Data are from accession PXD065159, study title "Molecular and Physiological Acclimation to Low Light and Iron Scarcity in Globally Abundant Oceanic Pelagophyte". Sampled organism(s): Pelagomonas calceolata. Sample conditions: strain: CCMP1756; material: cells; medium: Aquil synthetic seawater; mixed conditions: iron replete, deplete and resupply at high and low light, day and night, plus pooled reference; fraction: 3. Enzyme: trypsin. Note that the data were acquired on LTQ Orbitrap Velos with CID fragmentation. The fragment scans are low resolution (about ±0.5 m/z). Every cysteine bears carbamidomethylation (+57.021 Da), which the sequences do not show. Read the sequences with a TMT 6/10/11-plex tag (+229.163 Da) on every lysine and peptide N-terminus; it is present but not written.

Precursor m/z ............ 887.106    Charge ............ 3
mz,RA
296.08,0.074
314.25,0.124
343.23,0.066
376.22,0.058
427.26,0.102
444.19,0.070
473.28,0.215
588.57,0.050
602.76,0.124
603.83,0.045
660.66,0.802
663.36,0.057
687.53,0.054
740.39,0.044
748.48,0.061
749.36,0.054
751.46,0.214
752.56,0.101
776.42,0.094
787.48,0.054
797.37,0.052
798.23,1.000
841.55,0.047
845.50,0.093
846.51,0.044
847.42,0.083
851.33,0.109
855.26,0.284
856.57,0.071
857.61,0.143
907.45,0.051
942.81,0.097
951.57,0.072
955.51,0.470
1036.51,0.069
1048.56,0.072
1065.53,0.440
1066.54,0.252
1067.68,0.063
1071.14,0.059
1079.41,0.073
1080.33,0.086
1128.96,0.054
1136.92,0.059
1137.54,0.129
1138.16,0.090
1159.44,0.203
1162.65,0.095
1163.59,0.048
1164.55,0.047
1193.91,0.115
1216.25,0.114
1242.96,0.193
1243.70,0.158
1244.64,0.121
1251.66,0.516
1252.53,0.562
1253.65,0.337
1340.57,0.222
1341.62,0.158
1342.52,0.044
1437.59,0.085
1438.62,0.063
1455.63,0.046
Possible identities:
* LCCLAKDCDNAEYSNLVR [99%]
Modifications: only the fixed ones
Molecular formula: C105[13C]8H185N29[15N]2O36S3
Explained intensity: 53%
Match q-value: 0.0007
Protein's organism: Pelagomonas calceolata
Precursor neutral mass: 2658.296 Da
Residues whose order the peaks leave open: A11-E12
Fragment ions:
* 798.23 = b9²⁺
* 660.66 = b7²⁺
* 1065.53 = y9
* 855.26 = b10²⁺
* 1066.54 = y9 13C
* 1340.57 = y11
* 751.46 = y6
* 1159.44 = y17²⁺
* 1242.96 = b17²⁺
* 1341.62 = y11 13C
* 602.76 = b6²⁺
* 1193.91 = b16²⁺
* 752.56 = y6 13C
* 942.81 = y14²⁺
* 776.42 = b4
* 1080.33 = b14²⁺
* 1437.59 = y12-H2O
* 847.42 = b5
* 951.57 = y8
* 1048.56 = y9-NH3
* 1036.51 = b13²⁺
* 343.23 = b1
* 748.48 = a4
* 1136.92 = b15²⁺
* 376.22 = y6²⁺
* 663.36 = b3
* 1455.63 = y12
* 740.39 = b8²⁺